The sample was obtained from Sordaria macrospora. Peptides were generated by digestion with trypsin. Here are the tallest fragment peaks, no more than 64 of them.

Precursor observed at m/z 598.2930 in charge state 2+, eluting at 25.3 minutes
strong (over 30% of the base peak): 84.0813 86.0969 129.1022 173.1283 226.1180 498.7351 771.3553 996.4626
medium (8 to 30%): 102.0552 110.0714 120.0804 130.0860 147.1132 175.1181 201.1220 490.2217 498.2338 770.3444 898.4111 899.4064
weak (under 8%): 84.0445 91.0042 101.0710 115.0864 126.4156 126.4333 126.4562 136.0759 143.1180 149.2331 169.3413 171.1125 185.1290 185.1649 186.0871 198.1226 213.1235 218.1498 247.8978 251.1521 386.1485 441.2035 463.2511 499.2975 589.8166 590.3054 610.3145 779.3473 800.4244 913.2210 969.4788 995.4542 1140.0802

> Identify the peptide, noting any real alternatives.
SIPQC[Carbamidomethyl]FTSQK - 99%

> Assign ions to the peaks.
y1+ (147.1132) | y4+ (463.2511) | y5+ (610.3145) | y6+ (770.3444) | y7+ (898.4111) | y8+ (995.4542) | y8++ (498.2338) | b2+ (201.1220) | y1-H2O+ (129.1022) | y1-NH3+ (130.0860) | y7-NH3++ (441.2035) | a2+ (173.1283) | internal-PQC[Carbamidomethyl] (386.1485) | imm(Q-NH3) (84.0445) | imm(K-NH3) (84.0813) | imm(L/I) (86.0969) | imm(Q) (101.0710) | imm(F) (120.0804)

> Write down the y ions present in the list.
y1, y4, y5, y6, y7 and y8.

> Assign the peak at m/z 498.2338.
mz=498.2338; ion=y8++; description=the last 8 residues (PQCFTSQK), charge 2+